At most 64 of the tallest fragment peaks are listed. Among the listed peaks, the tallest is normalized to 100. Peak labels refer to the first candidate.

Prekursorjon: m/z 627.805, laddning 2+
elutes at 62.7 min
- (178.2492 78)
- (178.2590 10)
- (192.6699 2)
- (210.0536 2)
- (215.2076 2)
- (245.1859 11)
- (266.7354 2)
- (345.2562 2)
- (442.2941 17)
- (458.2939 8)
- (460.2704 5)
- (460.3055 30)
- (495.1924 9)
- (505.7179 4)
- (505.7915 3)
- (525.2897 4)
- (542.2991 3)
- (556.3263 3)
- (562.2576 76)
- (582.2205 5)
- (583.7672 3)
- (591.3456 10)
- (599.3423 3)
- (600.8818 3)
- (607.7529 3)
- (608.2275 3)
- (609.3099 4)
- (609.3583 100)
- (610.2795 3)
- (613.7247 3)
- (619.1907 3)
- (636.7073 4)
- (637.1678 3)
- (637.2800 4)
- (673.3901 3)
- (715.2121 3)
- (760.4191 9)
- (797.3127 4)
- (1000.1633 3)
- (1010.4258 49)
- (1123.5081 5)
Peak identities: y2 +LL (245.1859) | y4 +NV (458.2939) | y6 +SQ (673.3901) | y7 +S (760.4191) | b4 (495.1924) | b5 +S (582.2205) | b7 +SQ (797.3127) | b9 +NV (1010.4258) | b10 +L (1123.5081)
Possible sequences:
- AM[Oxidation]FESSQNVLL - 99%
PTMs: oxidation on M2; Formula: C54H87N13O19S; Calculated mass: 1253.5962 Da; Bond coverage: 5 of 10; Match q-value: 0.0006; Protein: Exportin-4 (XPO4, Q9C0E2); Observed mass: 1253.595 Da; Order not fixed by the main ion series: A1-E4, S6-Q7, N8-V9

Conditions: Biological source: Homo sapiens. Recorded for this sample: strain: JY cell line. The samples were not digested with a protease. The technique used to fragment the peptides was CID.